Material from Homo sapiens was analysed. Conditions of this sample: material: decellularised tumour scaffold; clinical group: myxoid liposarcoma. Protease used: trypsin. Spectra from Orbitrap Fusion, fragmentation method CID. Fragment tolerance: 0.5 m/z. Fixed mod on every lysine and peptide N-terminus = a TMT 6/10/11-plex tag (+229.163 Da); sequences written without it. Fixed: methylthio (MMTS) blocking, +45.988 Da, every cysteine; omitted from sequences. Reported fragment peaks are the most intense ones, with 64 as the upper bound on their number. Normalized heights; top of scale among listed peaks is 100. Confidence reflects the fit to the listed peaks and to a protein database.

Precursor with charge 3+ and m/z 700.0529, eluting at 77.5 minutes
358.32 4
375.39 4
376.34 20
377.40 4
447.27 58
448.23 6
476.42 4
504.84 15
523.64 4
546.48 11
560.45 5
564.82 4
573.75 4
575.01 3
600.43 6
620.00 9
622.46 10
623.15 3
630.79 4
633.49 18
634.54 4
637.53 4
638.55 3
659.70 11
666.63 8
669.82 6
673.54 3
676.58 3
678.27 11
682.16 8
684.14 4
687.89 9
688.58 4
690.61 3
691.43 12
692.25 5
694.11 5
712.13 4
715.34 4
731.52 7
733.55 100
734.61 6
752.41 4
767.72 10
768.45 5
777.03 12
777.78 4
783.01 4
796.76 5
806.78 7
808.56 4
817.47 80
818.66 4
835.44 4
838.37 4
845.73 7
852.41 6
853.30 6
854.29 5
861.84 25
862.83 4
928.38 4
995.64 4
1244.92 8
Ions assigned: 376.34 (y1+); 377.40 (y1+ M+1); 447.27 (y2+); 448.23 (y2+ M+1); 546.48 (y3+); 620.00 (b9++); 633.49 (y4+); 634.54 (y4+ M+1); 733.55 (b4+ or b11++); 777.03 (b12++); 817.47 (b13-H2O++); 861.84 (b14++ or y14-H2O++); 995.64 (b6+)
Peptide call: QIVYCIGGENLSVAK, very strong, 99%
Mods: only the fixed ones
Theoretical neutral mass: 2097.1368 Da
Intensity explained: 55%
Backbone bonds with an ion: 6 of 14
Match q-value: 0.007
Protein match: 26S proteasome non-ATPase regulatory subunit 5 (PSMD5, Q16401)
Location: 129-143
Taxon: Homo sapiens
Neutral mass: 2097.137 Da
Stretches of unproven order: Q1-I6, G7-E9, N10-L11